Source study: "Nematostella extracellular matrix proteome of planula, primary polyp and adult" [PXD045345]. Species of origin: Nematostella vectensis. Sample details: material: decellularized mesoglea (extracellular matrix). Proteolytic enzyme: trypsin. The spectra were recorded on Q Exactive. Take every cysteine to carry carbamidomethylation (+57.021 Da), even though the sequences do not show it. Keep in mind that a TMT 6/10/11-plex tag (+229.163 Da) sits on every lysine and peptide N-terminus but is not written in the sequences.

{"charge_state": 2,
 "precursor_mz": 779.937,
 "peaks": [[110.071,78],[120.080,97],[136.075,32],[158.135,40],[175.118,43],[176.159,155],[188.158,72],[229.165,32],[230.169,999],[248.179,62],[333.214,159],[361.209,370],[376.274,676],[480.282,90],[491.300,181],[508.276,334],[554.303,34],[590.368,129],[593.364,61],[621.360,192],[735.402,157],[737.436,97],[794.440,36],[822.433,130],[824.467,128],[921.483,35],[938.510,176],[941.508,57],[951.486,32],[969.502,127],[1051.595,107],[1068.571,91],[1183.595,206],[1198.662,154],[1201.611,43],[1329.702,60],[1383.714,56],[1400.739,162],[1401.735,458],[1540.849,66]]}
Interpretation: MFLNSFVDK (prob. 0.99)
Modified residues: only the fixed ones; Theoretical neutral mass: 1557.8631 Da; Matched intensity: 78%; Bond coverage: 8 of 8; Observed mass: 1557.859 Da
Annotated peaks: {"cleaved tag": 230.169, "y1": 376.274, "b1": 361.209, "b2": 508.276, "b8": 1183.595, "b3": 621.360, "y2": 491.300, "y6": 938.510, "a1": 333.214, "b4": 735.402, "y8": 1198.662, "b5": 822.433, "y3": 590.368, "y5": 824.467, "b6": 969.502, "y7": 1051.595, "imm F": 120.080, "y4": 737.436, "b7": 1068.571, "a2": 480.282, "a3": 593.364, "a6": 941.508, "a5": 794.440, "y6-NH3": 921.483, "b6-H2O": 951.486}